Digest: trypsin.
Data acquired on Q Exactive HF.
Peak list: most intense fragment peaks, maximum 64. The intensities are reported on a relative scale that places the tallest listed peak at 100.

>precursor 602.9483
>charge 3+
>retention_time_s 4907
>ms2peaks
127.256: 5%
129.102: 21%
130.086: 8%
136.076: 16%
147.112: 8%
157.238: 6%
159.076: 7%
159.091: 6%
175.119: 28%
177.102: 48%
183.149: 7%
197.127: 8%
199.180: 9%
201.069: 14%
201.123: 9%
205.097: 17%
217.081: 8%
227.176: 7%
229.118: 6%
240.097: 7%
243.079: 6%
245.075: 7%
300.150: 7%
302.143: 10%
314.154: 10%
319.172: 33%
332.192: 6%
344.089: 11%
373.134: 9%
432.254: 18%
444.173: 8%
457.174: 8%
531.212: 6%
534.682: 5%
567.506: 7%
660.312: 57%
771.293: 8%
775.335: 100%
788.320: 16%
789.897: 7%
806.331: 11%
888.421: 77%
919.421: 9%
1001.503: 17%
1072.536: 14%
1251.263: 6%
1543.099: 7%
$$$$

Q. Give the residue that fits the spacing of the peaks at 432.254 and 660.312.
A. Delta = 228.058; match: cysteine (C) with N-ethylmaleimide (residue mass 228.057).

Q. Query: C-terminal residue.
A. Arginine (R)

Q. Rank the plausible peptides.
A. GFGTDEQAIIDC[Nethylmaleimide]LGSR - very high, 99%

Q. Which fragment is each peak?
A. 159.076 (internal-GT); 175.119 (y1); 177.102 (a2); 199.180 (internal-II-28); 201.123 (internal-ID-28); 205.097 (b2); 217.081 (internal-TD); 227.176 (internal-II); 229.118 (internal-ID); 245.075 (internal-DE); 302.143 (y3-17); 319.172 (y3); 344.089 (internal-DC[Nethylmaleimide]); 373.134 (internal-DEQ); 432.254 (y4); 444.173 (internal-DEQA); 457.174 (internal-IDC[Nethylmaleimide]); 660.312 (y5); 775.335 (y6); 788.320 (b8-18); 806.331 (b8); 888.421 (y7); 919.421 (b9); 1001.503 (y8); 1072.536 (y9)

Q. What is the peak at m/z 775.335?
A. m/z 775.335 is y6: the last 6 residues (DCLGSR), charge 1+.

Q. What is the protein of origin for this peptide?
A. Annexin (Anxa11, F7FLB7), residues 316 to 331; the same sequence is also encoded elsewhere (other genes: 1).

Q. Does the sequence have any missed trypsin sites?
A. Missed sites: 0.